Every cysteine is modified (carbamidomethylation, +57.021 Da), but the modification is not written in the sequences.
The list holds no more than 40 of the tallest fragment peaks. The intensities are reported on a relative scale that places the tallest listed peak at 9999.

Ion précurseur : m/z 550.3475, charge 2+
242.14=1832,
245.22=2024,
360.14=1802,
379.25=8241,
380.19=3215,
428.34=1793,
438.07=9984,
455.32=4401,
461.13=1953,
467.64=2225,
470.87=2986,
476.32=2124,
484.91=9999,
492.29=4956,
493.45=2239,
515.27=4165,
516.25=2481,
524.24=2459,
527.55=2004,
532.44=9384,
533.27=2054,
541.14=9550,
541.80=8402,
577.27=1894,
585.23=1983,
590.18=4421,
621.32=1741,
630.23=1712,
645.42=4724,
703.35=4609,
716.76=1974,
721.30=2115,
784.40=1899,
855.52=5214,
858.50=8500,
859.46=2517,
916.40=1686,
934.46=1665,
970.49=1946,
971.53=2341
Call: IQKQFPILL (favoured); or IKHLISYLI (outside chance)
Precursor neutral mass: 1098.680 Da
Peak assignments for the first candidate:
245.22  y2 +LL
455.32  y4 +PI
858.50  y7 +KQF
242.14  b2 +IQ
645.42  b5 +KQF
855.52  b7 +PI
428.34  b7^2+
484.91  b8^2+ +L
541.14  p-H2O^2+
859.46  y7 M+1

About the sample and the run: The sample originates from Homo sapiens. The sample: method: Orbitrap Fusion Lumos, chymotrypsin digest, CID. Protease for the digest: chymotrypsin. MS2 fragmentation method: CID. Fragments were measured at unit resolution, so match them within 0.5 m/z.